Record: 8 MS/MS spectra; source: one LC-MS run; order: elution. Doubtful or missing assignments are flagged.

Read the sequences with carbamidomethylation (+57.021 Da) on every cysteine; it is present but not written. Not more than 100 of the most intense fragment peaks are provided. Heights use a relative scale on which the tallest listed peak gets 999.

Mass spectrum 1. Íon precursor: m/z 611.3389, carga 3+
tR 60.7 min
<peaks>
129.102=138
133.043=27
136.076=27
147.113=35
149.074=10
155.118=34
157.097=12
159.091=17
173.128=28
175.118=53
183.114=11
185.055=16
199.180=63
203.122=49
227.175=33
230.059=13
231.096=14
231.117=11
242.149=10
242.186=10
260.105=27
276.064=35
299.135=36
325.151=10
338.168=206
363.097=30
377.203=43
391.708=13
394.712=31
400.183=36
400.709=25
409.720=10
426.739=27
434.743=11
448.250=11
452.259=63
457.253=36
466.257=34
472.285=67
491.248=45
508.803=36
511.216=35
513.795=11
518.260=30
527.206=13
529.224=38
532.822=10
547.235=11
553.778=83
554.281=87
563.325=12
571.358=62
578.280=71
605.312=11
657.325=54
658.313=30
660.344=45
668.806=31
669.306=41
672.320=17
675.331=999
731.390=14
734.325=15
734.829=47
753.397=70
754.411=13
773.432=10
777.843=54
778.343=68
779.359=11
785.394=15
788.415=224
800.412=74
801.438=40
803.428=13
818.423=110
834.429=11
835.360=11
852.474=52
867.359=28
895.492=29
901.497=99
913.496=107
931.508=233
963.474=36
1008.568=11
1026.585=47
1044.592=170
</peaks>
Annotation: [(175.12, "y(1) +R"), (203.12, "y(3)++ +VM"), (931.51, "y(8)"), (466.26, "y(8)++"), (1044.59, "y(9) +L"), (675.33, "b(5)"), (338.17, "b(5)++"), (788.42, "b(6) +L"), (394.71, "b(6)++"), (901.50, "b(7) +L"), (913.50, "y(8)-H2O"), (457.25, "y(8)-H2O++"), (1026.59, "y(9)-H2O"), (513.80, "y(9)-H2O++"), (657.33, "b(5)-H2O"), (658.31, "b(5)-NH3"), (199.18, "internal LL-CO"), (227.18, "internal LL"), (231.12, "internal VM"), (136.08, "immonium Y")]
First choice: AHFYRLLPKSVDVMR (confidence 50%)

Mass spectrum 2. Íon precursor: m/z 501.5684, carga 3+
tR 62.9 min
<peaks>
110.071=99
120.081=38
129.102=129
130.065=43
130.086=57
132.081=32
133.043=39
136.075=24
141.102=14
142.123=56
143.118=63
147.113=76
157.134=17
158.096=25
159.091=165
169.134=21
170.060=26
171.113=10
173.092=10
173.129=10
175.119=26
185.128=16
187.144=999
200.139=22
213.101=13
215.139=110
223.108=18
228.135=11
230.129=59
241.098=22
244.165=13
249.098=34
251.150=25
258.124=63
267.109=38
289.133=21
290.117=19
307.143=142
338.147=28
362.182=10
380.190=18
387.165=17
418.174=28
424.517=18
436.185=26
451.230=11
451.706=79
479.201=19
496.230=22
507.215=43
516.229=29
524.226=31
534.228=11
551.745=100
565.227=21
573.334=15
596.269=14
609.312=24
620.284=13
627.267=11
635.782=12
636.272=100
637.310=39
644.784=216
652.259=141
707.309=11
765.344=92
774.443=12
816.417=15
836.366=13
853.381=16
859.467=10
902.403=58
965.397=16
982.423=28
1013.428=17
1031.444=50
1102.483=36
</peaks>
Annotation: [(147.11, "y(1) +K"), (307.14, "y(2) +C"), (436.19, "y(3) +E"), (565.23, "y(4) +E"), (652.26, "y(5) +S"), (765.34, "y(6) +L"), (902.40, "y(7) +H"), (451.71, "y(7)++"), (1031.44, "y(8) +E"), (516.23, "y(8)++"), (1102.48, "y(9) +A"), (551.75, "y(9)++"), (644.78, "y(10)++ +W"), (215.14, "b(2) +TI"), (129.10, "y(1)-H2O"), (130.09, "y(1)-NH3"), (289.13, "y(2)-H2O"), (290.12, "y(2)-NH3"), (418.17, "y(3)-H2O"), (1013.43, "y(8)-H2O"), (507.22, "y(8)-H2O++"), (635.78, "y(10)-H2O++"), (636.27, "y(10)-NH3++"), (187.14, "a(2)"), (230.13, "internal WA-CO"), (249.10, "internal EH-H2O"), (251.15, "internal HL"), (258.12, "internal WA"), (267.11, "internal EH"), (338.15, "internal AEH"), (362.18, "internal EHL-H2O"), (380.19, "internal EHL"), (387.17, "internal WAE"), (451.23, "internal AEHL"), (524.23, "internal WAEH"), (110.07, "immonium H"), (133.04, "immonium C(cam)"), (159.09, "immonium W")]
First choice: TIWAEHLSEECK (confidence 99%)
Precursor error: -2.5 ppm
Matched intensity: 79%
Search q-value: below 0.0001

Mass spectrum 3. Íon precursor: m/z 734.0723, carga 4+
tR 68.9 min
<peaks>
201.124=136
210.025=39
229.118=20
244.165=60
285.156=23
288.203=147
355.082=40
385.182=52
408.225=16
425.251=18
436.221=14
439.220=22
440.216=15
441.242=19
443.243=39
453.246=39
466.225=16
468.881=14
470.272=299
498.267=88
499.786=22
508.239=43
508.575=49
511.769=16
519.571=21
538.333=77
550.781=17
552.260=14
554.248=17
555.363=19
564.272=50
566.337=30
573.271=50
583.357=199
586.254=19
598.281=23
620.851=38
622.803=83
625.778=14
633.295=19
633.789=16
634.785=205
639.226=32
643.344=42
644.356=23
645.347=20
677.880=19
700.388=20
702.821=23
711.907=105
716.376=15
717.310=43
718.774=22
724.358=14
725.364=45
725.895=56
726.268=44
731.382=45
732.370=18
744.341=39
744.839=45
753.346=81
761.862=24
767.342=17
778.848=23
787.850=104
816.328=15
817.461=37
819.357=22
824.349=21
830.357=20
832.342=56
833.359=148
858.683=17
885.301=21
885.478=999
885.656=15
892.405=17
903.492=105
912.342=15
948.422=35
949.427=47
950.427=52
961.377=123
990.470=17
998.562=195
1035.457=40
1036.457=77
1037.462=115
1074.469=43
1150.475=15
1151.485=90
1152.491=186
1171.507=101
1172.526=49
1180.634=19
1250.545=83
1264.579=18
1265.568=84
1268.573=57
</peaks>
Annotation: [(439.22, "y(3) +YEK"), (554.25, "y(4) +D"), (717.31, "y(5) +Y"), (832.34, "y(6) +D"), (961.38, "y(7) +E"), (1074.47, "y(8) +L"), (1171.51, "y(9) +P"), (586.25, "y(9)++"), (1268.57, "y(10) +P"), (634.79, "y(10)++"), (767.34, "b(7)"), (573.27, "b(10)++ +QHL"), (622.80, "b(11)++ +V"), (702.82, "b(12)++ +C"), (468.88, "b(12)+++"), (753.35, "b(13)++ +T"), (833.36, "b(14)++ +C"), (1250.55, "y(10)-H2O"), (625.78, "y(10)-H2O++"), (440.22, "b(4)-H2O"), (564.27, "b(10)-H2O++"), (744.34, "b(13)-H2O++"), (744.84, "b(13)-NH3++"), (824.35, "b(14)-H2O++")]
First choice: VDDKHGDQHLVCTCPPLEDYDYEK (confidence 99%)
Precursor error: -1.5 ppm
Matched intensity: 23%
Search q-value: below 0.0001

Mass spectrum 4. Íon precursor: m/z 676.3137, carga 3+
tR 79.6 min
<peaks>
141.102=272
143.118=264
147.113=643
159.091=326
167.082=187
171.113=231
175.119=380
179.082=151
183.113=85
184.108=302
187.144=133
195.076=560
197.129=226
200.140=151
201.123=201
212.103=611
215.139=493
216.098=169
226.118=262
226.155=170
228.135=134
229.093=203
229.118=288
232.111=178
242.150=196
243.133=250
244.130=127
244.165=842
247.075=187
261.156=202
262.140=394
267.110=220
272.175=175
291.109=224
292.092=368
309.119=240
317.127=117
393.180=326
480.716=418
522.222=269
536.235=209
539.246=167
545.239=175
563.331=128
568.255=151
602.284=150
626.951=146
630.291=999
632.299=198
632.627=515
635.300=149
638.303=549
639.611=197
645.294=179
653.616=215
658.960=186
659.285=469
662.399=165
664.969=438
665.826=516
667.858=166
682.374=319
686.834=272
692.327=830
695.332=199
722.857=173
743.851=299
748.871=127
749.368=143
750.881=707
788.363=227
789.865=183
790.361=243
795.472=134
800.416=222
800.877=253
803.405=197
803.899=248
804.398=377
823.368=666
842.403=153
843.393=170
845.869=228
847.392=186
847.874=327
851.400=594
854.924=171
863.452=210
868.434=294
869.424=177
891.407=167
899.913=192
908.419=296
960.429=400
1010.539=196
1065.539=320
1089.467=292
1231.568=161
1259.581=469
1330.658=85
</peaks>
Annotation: [(147.11, "y(1) +K"), (262.14, "y(2) +D"), (393.18, "y(3) +M"), (522.22, "y(4) +E"), (635.30, "y(5) +I"), (692.33, "y(6) +G"), (823.37, "y(7) +M"), (960.43, "y(8) +H"), (480.72, "y(8)++"), (1089.47, "y(9) +E"), (545.24, "y(9)++"), (1259.58, "y(11) +GL"), (630.29, "y(11)++"), (686.83, "y(12)++ +L"), (743.85, "y(13)++ +N"), (800.88, "y(14)++ +N"), (851.40, "y(15)++ +T"), (908.42, "y(16)++ +N"), (638.30, "y(17)+++ +P"), (212.10, "b(2) +NP"), (244.13, "y(2)-H2O"), (536.24, "y(9)-H2O++"), (842.40, "y(15)-H2O++"), (899.91, "y(16)-NH3++"), (195.08, "b(2)-NH3"), (309.12, "b(3)-NH3"), (184.11, "a(2)")]
First choice: NPNTNNLGLEHMGIEMDK (confidence 99%)
Precursor error: -2.7 ppm
Matched intensity: 38%
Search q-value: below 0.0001

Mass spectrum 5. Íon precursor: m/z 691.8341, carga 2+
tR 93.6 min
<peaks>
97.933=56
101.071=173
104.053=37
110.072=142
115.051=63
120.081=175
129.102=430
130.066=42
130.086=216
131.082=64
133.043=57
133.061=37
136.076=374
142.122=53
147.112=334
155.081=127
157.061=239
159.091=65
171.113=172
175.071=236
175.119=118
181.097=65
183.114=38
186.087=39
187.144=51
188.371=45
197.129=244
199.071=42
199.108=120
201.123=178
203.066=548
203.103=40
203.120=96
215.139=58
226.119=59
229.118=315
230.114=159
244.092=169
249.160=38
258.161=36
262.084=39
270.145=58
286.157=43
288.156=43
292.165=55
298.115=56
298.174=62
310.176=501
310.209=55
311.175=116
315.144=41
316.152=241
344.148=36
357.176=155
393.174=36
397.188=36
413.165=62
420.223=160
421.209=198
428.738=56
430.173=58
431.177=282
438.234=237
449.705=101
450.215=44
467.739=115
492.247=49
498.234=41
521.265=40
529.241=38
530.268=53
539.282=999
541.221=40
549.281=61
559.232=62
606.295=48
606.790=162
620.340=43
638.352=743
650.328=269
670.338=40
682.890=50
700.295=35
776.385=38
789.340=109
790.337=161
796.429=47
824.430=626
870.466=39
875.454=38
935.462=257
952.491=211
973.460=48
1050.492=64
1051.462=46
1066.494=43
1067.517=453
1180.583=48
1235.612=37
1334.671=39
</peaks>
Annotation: [(147.11, "y(1) +K"), (310.18, "y(2) +Y"), (438.23, "y(3) +Q"), (539.28, "y(4) +T"), (638.35, "y(5) +V"), (824.43, "y(6) +W"), (952.49, "y(7) +Q"), (1067.52, "y(8) +D"), (203.07, "b(2) +SD"), (316.15, "b(3) +L"), (431.18, "b(4) +D"), (559.23, "b(5) +Q"), (129.10, "y(1)-H2O"), (130.09, "y(1)-NH3"), (292.17, "y(2)-H2O"), (420.22, "y(3)-H2O"), (421.21, "y(3)-NH3"), (620.34, "y(5)-H2O"), (935.46, "y(7)-NH3"), (467.74, "y(7)-H2O++"), (1050.49, "y(8)-NH3"), (413.17, "b(4)-H2O"), (541.22, "b(5)-H2O"), (175.07, "a(2)"), (288.16, "a(3)"), (183.11, "internal VT-H2O"), (201.12, "internal VT"), (229.12, "internal DL"), (230.11, "internal TQ"), (244.09, "internal DQ"), (258.16, "internal WV-CO"), (286.16, "internal WV"), (315.14, "internal QW"), (357.18, "internal LDQ"), (393.17, "internal TQY"), (430.17, "internal DQW"), (492.25, "internal VTQY"), (529.24, "internal DQWV"), (101.07, "immonium Q"), (136.08, "immonium Y"), (159.09, "immonium W")]
First choice: SDLDQWVTQYK (confidence 99%)
Precursor error: +1.6 ppm
Matched intensity: 67%
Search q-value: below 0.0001

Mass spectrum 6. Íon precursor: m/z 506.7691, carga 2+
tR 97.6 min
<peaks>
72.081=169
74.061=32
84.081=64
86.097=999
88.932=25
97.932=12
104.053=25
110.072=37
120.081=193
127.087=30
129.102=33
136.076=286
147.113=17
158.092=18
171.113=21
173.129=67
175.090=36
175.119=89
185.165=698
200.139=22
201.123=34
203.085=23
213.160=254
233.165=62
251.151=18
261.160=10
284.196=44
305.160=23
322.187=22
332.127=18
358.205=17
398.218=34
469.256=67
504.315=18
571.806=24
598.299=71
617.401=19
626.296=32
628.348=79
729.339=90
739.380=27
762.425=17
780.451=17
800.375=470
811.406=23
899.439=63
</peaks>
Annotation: [(175.12, "y(1) +R"), (322.19, "y(2) +F"), (469.26, "y(3) +F"), (598.30, "y(4) +E"), (729.34, "y(5) +M"), (800.38, "y(6) +A"), (899.44, "y(7) +V"), (213.16, "b(2) +IV"), (284.20, "b(3) +A"), (158.09, "y(1)-NH3"), (305.16, "y(2)-NH3"), (185.17, "a(2)"), (171.11, "internal VA"), (175.09, "internal AM-CO"), (203.09, "internal AM"), (332.13, "internal AME"), (72.08, "immonium V"), (86.10, "immonium L/I"), (104.05, "immonium M"), (120.08, "immonium F")]
First choice: IVAMEFFR (confidence 99%)
Precursor error: +2.4 ppm
Matched intensity: 76%
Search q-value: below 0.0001

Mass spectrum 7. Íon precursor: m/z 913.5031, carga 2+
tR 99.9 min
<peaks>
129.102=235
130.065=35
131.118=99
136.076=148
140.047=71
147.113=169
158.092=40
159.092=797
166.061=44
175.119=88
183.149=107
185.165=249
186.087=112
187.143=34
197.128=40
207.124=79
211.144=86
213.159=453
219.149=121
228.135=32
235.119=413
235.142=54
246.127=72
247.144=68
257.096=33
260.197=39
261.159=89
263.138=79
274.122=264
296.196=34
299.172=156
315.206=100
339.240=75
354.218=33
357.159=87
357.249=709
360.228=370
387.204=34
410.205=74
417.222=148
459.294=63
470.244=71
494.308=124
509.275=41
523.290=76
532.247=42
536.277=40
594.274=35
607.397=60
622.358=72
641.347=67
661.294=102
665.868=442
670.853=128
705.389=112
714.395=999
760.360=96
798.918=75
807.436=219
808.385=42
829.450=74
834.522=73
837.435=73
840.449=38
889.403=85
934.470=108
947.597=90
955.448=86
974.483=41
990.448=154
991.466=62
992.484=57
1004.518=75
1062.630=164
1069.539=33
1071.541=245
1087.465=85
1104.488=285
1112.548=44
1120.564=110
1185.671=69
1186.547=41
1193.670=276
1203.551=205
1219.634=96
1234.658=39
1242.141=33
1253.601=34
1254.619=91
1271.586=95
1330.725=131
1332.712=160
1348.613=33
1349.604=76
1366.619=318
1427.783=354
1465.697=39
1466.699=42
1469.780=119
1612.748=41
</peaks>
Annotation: [(147.11, "y(1) +K"), (260.20, "y(2) +L"), (357.25, "y(3) +P"), (494.31, "y(4) +H"), (607.40, "y(5) +L"), (834.52, "y(7) +QV"), (947.60, "y(8) +I"), (1062.63, "y(9) +D"), (1193.67, "y(10) +M"), (1330.73, "y(11) +H"), (665.87, "y(11)++"), (1427.78, "y(12) +P"), (714.40, "y(12)++"), (807.44, "y(13)++ +W"), (213.16, "b(2) +VL"), (1120.56, "b(9)"), (1219.63, "b(10) +V"), (1332.71, "b(11) +L"), (1469.78, "b(12) +H"), (840.45, "b(14)++ +PL"), (129.10, "y(1)-H2O"), (339.24, "y(3)-H2O"), (705.39, "y(12)-H2O++"), (798.92, "y(13)-NH3++"), (974.48, "b(8)-H2O"), (185.17, "a(2)"), (183.15, "internal PL-CO"), (207.12, "internal PH-CO"), (211.14, "internal PL"), (228.14, "internal QV"), (235.12, "internal PH"), (594.27, "internal PHMDI"), (159.09, "immonium W")]
First choice: VLWPHMDIQVLHPLK (confidence 90%)
Precursor error: -8.6 ppm
Matched intensity: 54%
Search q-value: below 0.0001

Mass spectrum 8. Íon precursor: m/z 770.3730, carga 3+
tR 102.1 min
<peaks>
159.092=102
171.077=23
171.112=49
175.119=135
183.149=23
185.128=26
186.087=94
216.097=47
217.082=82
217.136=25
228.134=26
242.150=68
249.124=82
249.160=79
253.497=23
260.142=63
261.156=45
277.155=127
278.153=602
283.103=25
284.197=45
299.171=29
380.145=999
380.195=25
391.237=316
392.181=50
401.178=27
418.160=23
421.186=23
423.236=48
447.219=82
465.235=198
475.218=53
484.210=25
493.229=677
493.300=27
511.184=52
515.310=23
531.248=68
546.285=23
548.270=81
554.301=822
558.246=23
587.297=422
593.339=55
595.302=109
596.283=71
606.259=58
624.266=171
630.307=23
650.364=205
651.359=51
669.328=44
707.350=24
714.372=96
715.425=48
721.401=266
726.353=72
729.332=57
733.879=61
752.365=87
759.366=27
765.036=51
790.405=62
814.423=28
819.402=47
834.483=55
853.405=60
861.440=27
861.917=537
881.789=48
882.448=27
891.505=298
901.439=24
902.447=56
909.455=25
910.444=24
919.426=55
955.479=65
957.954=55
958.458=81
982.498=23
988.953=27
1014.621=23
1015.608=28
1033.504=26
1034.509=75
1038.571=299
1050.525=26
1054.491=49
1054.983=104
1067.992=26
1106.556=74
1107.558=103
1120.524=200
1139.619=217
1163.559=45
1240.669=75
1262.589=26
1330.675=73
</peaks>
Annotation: [(175.12, "y(1) +R"), (729.33, "y(6)"), (1120.52, "y(9) +PFF"), (861.92, "y(14)++"), (919.43, "y(15)++ +D"), (185.13, "b(2) +AI"), (587.30, "b(5) +MRD"), (902.45, "b(8) +PFA"), (1033.50, "b(9) +M"), (595.30, "b(10)++ +R"), (819.40, "b(14)++"), (957.95, "b(16)++ +YN"), (1067.99, "b(18)++ +YG"), (630.31, "y(10)-NH3++"), (853.41, "y(14)-NH3++"), (988.95, "y(16)-NH3++"), (1054.49, "y(17)-NH3++"), (958.46, "b(16)++ 13C"), (1054.98, "y(17)-NH3++ 13C")]
First choice: AIMRDPFAMRPFFGYNYGR (confidence 99%)
Precursor error: -2.7 ppm
Matched intensity: 20%
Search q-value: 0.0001

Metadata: This sample is of Nematostella vectensis origin. Proteolysis was carried out with trypsin. Which instrument and fragmentation? Q Exactive and HCD.